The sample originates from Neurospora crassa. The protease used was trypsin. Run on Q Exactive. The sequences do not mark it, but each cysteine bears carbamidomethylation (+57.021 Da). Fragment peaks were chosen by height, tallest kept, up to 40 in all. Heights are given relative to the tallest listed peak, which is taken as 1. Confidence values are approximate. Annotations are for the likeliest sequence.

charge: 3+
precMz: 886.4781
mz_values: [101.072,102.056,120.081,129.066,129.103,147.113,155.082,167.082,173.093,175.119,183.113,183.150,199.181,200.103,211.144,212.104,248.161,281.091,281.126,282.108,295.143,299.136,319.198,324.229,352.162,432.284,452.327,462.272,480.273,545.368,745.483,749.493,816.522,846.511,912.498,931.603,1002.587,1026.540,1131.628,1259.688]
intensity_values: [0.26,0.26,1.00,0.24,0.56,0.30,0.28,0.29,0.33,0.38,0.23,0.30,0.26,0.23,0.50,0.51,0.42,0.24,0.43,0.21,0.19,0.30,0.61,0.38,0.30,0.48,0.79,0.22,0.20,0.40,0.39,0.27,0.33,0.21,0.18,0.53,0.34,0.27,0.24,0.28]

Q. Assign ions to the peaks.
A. 147.113 = y1+ +K; 248.161 = y2+ +T; 319.198 = y3+ +A; 432.284 = y4+ +L; 545.368 = y5+ +L; 745.483 = y7+ +SI; 816.522 = y8+ +A; 1002.587 = y10+ +DA; 1131.628 = y11+ +E; 1259.688 = y13+ +GA; 281.091 = b2+ +IS(ph); 129.103 = y1-H2O+; 183.113 = b2-H3PO4+; 931.603 = b9-H3PO4+; 200.103 = int AGA; 212.104 = int PGG; 299.136 = int PGGS; 324.229 = int PLL; 452.327 = int IKPL; 102.056 = E immonium

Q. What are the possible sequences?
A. IS(ph)PSIKPLLPGGSAGAEDAASILLATK
Conf.: strong

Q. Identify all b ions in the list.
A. b2.